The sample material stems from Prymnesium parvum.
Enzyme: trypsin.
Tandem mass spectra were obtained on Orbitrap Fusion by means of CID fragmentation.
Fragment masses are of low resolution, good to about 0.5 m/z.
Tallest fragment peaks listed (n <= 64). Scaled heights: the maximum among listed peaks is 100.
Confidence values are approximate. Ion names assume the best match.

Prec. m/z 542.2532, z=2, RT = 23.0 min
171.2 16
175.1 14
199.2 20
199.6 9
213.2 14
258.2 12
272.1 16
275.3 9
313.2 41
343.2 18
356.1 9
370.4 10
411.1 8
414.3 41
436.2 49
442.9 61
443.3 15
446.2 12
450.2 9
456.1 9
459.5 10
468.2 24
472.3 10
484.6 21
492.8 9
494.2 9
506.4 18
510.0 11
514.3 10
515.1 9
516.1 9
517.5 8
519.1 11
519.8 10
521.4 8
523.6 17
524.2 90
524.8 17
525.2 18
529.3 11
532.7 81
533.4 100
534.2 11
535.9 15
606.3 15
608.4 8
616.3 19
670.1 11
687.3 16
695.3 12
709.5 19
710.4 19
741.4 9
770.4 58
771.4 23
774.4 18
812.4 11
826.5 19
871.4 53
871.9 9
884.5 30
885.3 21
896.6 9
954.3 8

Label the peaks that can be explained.
| m/z | ion |
|---|---|
| 533.4 | precursor-18^2 |
| 871.4 | y9 |
| 436.2 | y9^2 |
| 414.3 | y4 |
| 468.2 | b5 |
| 616.3 | y6 |
| 774.4 | y8 |
| 687.3 | y7 |
| 175.1 | y1 |
| 213.2 | b2 |
| 529.3 | y5 |
| 450.2 | b5-18 |

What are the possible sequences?
DPPSASDPAAR
Chance of being right: 0.99

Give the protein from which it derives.
Uncharacterized protein (AB1Y20_015675, A0AB34JYG2), residues 334 to 344.

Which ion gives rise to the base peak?
m/z 533.4 corresponds to precursor-18^2, i.e. the whole peptide after loss of water.

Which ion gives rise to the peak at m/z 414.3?
The peak at m/z 414.3 comes from y4, that is, the last 4 residues (PAAR), charge 1+.